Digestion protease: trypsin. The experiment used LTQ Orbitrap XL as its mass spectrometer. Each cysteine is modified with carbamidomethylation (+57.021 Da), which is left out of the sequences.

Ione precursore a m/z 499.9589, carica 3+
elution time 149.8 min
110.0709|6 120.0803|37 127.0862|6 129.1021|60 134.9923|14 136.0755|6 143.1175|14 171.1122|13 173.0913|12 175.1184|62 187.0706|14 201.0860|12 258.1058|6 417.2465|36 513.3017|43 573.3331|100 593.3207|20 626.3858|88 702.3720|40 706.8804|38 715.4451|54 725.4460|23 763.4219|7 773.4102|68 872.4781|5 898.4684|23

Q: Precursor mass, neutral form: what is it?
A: The calculation (m/z − 1.00728) × 3 returns 1496.855 Da.

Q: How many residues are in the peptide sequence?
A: Its length is 14 residues.

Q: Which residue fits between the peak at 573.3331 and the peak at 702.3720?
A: That is a gap of 129.0389, so it matches glutamate (E) (residue mass 129.0426).

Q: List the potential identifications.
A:
- KAVDVLVAEGVLER | confident

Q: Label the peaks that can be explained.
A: y5 (573.3331), b6 (626.3858), y7 (773.4102), y1 (175.1184), b5 (513.3017), y6 (702.3720), y3 (417.2465), b7 (725.4460), int AV-CO (143.1175), int EG (187.0706), int AV (171.1122), int AE-CO (173.0913), int AE (201.0860), int AEG (258.1058), y8 (872.4781)